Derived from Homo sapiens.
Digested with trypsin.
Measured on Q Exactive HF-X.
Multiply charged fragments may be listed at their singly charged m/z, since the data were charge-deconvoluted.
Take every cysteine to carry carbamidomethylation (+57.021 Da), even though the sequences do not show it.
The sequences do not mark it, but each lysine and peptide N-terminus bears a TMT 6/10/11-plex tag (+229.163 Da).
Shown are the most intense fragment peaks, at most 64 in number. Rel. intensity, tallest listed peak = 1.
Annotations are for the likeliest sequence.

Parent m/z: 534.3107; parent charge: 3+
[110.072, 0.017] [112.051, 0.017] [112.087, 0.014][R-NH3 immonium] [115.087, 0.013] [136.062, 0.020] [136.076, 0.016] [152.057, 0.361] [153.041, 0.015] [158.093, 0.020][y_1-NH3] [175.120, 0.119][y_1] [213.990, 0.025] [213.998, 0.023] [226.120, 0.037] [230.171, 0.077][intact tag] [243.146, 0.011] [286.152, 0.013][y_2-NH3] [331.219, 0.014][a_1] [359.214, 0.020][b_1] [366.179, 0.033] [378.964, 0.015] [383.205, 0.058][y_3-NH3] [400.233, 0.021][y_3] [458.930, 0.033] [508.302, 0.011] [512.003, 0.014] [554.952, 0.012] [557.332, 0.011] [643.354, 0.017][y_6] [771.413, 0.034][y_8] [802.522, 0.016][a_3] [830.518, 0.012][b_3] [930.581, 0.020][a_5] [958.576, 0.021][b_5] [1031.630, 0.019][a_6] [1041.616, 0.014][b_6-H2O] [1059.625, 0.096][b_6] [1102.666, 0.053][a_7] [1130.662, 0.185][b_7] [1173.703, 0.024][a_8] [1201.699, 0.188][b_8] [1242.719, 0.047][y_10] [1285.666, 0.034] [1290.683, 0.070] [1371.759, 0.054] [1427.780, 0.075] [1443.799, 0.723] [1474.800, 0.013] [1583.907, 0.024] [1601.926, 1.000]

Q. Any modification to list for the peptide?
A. No, none.

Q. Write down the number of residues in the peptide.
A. 11 amino acid residues.

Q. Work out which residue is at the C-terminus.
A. Arginine [R].

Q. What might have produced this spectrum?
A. ENKGATAAPQR
Posterior probability: 99%